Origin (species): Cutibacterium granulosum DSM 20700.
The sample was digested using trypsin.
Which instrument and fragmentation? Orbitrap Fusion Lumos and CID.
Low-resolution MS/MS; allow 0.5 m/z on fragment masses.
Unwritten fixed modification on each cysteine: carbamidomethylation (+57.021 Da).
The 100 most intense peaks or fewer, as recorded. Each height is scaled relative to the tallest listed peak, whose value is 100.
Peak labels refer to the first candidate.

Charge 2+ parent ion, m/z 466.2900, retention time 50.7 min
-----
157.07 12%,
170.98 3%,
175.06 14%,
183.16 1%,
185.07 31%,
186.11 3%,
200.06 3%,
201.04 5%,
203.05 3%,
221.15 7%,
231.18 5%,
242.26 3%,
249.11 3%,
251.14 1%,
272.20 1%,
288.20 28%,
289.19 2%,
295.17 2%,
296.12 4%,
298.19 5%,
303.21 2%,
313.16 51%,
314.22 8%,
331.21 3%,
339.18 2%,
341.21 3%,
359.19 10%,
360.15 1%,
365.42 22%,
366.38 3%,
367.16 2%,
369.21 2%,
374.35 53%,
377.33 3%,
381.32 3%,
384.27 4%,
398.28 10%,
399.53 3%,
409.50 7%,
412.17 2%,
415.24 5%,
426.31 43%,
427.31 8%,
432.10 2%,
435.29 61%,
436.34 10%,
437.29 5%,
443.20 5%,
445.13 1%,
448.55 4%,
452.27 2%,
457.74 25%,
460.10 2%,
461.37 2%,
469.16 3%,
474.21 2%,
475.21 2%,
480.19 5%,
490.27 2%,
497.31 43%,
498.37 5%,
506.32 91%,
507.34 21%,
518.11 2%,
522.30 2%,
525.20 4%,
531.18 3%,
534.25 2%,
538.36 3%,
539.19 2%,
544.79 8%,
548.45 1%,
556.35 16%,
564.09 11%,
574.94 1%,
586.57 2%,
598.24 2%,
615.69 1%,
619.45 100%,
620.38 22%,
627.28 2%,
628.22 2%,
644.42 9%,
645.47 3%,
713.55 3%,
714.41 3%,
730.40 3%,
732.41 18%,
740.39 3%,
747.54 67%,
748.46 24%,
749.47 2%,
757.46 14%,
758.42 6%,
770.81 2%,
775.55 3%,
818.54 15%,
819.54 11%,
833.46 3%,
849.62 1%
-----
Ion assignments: 157.07: y1-H2O or a2, 175.06: y1, 185.07: b2, 288.20: y2, 296.12: b3-NH3, 313.16: b3, 374.35: y6²⁺, 398.28: a4, 426.31: b4, 427.31: b4 iso1, 435.29: y3, 436.34: y3 iso1, 480.19: b5-NH3, 497.31: b5, 498.37: b5 iso1, 506.32: y4, 507.34: y4 iso1, 619.45: y5, 620.38: y5 iso1, 627.28: b6-NH3, 644.42: b6, 645.47: b6 iso1, 730.40: y6-NH3, 740.39: b7-NH3, 747.54: y6, 748.46: y6 iso1, 757.46: b7, 758.42: b7 iso1, 818.54: y7
Best candidate: IAQLAFLR
Estimated confidence: firm
Explained intensity: 72%; Organism: Cutibacterium granulosum